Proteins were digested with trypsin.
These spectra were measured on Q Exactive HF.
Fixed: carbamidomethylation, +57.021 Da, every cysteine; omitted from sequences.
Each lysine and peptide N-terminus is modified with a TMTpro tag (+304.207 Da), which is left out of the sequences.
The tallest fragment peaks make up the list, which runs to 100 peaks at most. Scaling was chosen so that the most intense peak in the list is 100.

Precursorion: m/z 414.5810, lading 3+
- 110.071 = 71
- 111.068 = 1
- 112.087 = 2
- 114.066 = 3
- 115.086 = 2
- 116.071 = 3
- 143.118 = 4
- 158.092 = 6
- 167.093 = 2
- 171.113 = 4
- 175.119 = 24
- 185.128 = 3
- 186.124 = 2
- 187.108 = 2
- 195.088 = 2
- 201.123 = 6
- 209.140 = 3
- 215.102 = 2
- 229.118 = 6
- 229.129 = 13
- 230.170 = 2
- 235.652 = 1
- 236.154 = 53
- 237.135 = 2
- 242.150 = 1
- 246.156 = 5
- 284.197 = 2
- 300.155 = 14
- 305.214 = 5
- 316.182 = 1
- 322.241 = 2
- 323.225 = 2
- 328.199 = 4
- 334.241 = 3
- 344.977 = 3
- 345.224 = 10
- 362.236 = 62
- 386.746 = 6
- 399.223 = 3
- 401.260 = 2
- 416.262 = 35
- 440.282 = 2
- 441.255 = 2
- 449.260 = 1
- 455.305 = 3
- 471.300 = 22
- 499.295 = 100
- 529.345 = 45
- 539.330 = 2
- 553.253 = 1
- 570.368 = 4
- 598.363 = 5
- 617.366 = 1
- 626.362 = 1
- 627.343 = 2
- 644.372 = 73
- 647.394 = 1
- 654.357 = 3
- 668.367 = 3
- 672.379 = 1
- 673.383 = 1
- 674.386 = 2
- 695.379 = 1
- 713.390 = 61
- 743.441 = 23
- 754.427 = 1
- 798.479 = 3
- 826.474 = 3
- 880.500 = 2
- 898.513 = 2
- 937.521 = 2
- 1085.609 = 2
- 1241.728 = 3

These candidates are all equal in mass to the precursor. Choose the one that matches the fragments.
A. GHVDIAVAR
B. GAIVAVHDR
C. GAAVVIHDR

A; GHVDIAVAR.

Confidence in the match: very strong, 99%
Matched peaks: 110.071 is imm. H, 112.087 is imm. R-NH3, 143.118 is internal AV-CO, 158.092 is y1-NH3, 171.113 is internal AV, 175.119 is y1, 185.128 is internal IA, 187.108 is internal VD-CO, 201.123 is internal DI-CO, 209.140 is internal HV-CO, 215.102 is internal VD, 229.118 is internal DI, 229.129 is y2-NH3, 237.135 is internal HV, 242.150 is internal AVA, 246.156 is y2, 284.197 is internal IAV, 300.155 is internal DIA, 305.214 is whole tag, 328.199 is y3-NH3, 334.241 is a1, 345.224 is y3, 362.236 is b1, 399.223 is internal VDIA, 416.262 is y4, 449.260 is b6++, 471.300 is a2, 499.295 is b2, 529.345 is y5, 570.368 is a3, 598.363 is b3, 626.362 is y6-H2O, 627.343 is y6-NH3, 644.372 is y6, 695.379 is b4-H2O, 713.390 is b4, 743.441 is y7, 798.479 is a5, 826.474 is b5, 880.500 is y8, 1241.728 is prec